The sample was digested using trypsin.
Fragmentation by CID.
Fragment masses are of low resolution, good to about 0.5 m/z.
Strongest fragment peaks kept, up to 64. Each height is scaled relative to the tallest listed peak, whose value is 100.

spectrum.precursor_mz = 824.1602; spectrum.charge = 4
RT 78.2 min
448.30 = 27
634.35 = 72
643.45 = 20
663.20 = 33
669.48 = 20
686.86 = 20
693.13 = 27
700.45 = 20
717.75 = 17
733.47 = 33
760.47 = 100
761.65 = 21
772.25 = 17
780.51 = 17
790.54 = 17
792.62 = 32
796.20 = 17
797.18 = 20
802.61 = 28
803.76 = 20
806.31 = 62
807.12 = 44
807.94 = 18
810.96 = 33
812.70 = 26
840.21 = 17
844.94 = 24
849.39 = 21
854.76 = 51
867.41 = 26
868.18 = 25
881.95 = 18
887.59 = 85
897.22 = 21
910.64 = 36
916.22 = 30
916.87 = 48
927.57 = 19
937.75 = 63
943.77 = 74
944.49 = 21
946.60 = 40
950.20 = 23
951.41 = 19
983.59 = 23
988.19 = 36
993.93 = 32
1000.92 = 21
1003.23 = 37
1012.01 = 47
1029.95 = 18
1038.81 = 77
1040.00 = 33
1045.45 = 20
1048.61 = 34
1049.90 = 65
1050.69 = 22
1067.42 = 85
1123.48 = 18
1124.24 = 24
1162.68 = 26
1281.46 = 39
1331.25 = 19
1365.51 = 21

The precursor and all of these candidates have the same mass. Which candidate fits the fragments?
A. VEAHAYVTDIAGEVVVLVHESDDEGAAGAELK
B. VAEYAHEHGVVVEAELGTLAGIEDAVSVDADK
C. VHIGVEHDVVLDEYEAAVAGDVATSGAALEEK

B

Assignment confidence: 99%
Peak annotations:
448.30: y4
634.35: y6
643.45: a6
733.47: y7
792.62: b23+++
810.96: b15++
854.76: b25+++
867.41: b16++
916.87: b27+++
937.75: y19++
946.60: b18++
988.19: b29+++
1003.23: b19++
1038.81: b20++
1048.61: y10
1067.42: b21++
1281.46: b25++
1365.51: b27-H2O++